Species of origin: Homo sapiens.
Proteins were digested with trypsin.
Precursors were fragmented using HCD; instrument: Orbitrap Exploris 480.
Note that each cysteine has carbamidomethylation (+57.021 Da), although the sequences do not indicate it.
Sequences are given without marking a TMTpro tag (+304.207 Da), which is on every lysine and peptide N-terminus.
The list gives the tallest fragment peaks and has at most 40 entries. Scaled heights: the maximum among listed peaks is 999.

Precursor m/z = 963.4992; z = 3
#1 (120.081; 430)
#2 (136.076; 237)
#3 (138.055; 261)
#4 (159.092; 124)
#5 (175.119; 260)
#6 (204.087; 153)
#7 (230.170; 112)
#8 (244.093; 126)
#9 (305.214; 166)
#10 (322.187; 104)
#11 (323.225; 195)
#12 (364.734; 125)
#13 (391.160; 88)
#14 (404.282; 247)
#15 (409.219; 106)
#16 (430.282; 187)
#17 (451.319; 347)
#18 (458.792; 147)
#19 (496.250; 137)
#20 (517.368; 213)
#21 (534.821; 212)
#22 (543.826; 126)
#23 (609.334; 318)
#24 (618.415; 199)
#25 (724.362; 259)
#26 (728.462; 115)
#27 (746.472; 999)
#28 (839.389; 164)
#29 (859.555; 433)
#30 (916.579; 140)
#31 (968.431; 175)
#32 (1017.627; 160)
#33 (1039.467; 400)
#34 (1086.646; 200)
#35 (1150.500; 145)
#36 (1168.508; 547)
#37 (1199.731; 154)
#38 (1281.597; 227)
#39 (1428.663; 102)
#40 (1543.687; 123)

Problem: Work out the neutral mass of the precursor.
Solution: In daltons, 2887.476, from (m/z − 1.00728) × 3.

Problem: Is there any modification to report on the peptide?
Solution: No, there is none to report.

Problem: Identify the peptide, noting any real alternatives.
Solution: VLTQIGTSIQDFIEAEDDLSSFR, high, 99%

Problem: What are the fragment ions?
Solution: b4 746.472, y10 1168.508, b5 859.555, imm(F) 120.081, y9 1039.467, y5 609.334, y1 175.119, y6 724.362, b1 404.282, y11 1281.597, b2 517.368, b8-H2O 1086.646, b3 618.415, y8 968.431, tag ion 305.214, y7 839.389, b7 1017.627, b9-H2O 1199.731, y10-H2O 1150.500, b6 916.579, y4 496.250, QD internal 244.093, y13 1543.687, b4-H2O 728.462, y3 409.219, y2 322.187, y12 1428.663, QDF internal 391.160